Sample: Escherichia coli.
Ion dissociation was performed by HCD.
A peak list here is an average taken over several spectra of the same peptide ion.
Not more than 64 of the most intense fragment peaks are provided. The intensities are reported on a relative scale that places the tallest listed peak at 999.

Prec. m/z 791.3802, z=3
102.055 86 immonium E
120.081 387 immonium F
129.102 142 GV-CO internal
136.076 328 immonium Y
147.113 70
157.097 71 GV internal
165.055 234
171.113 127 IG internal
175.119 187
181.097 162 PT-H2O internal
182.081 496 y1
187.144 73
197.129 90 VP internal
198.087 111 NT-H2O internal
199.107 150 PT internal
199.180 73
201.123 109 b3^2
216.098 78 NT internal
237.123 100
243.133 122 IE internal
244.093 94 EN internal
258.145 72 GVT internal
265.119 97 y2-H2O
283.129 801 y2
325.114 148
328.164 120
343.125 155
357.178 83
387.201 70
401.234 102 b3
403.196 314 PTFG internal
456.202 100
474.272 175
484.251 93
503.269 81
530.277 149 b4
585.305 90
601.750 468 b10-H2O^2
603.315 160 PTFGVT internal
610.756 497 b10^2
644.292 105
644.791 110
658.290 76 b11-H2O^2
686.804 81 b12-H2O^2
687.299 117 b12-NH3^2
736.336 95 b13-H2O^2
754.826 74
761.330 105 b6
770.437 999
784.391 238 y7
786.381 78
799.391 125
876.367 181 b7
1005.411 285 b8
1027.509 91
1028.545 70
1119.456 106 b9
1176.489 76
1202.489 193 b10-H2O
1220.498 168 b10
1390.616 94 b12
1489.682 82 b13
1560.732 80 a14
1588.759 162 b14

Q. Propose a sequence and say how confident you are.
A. RMIEAC(cam)DENTIGVVPTFGVTY
ID confidence: secure